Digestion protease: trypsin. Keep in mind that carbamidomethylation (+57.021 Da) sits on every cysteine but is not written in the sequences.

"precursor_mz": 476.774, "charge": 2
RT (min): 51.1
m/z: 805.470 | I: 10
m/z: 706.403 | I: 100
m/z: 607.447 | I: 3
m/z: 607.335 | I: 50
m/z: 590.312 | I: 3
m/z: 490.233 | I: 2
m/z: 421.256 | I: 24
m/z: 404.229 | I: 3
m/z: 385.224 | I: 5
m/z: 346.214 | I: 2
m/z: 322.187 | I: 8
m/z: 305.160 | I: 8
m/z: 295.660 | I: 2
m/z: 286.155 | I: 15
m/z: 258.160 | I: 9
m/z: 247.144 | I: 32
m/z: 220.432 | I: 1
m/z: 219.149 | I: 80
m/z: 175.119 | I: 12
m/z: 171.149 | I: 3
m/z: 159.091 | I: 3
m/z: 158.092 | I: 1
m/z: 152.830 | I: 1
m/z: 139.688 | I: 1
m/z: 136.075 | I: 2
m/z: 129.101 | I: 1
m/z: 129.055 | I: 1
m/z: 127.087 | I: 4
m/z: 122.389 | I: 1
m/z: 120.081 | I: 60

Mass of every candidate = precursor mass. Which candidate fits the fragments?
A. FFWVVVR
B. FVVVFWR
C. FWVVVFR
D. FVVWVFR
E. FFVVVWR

Answer: D, FVVWVFR. Matched b and y ions by option: 2 for A, 6 for B, 4 for C, 8 for D and 2 for E.

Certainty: near certain, 99%
Peak assignments: [(175.119, "y1"), (322.187, "y2"), (421.256, "y3"), (607.335, "y4"), (706.403, "y5"), (805.470, "y6"), (247.144, "b2"), (346.214, "b3"), (158.092, "y1-17"), (305.160, "y2-17"), (404.229, "y3-17"), (590.312, "y4-17"), (295.660, "y4-17^2"), (219.149, "a2"), (258.160, "int VW-28"), (286.155, "int VW"), (385.224, "int VVW"), (120.081, "imm. F"), (159.091, "imm. W")]